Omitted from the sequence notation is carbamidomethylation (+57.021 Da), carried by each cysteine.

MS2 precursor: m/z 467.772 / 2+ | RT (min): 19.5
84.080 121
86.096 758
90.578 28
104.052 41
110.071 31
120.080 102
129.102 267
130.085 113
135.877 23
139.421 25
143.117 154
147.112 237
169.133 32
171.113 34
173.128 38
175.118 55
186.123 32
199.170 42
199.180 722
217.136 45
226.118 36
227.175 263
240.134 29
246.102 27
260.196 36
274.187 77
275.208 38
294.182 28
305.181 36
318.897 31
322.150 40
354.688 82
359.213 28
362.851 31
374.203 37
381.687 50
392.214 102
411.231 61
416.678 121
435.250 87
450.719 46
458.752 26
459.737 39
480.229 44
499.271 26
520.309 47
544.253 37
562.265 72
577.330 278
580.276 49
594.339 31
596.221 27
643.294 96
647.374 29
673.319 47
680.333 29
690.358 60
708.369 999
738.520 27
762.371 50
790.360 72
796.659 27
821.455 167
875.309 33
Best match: IIMGKSSAK
Confidence: secure, 99%
Modifications: none | Intensity explained: 68% | Cleavages seen: 7 of 8 | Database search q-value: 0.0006 | Residues whose order the peaks leave open: S7-A8
Ions assigned: 147.112: y1 +K; 305.181: y3 +SA; 392.214: y4 +S; 520.309: y5 +K; 577.330: y6 +G; 708.369: y7 +M; 354.688: y7 2+; 821.455: y8 +I; 411.231: y8 2+; 227.175: b2 +II; 129.102: y1-H2O; 130.085: y1-NH3; 374.203: y4-H2O; 690.358: y7-H2O; 199.180: a2; 186.123: internal-GK; 84.080: imm K-NH3; 86.096: imm L/I; 104.052: imm M

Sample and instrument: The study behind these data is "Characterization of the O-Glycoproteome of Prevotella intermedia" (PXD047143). Origin (species): Prevotella intermedia ATCC 25611 = DSM 20706. Cells lysed and fractionated; SDS-PAGE into 12 gel segments, in-gel trypsin digestion; Dionex UHPLC with Orbitrap Fusion Lumos, FAIMS, HCD/CID/ETD/EThcD. Conditions of this sample: strain: ATCC 25611. The proteins were cleaved with trypsin. The instrument was Orbitrap Fusion Lumos.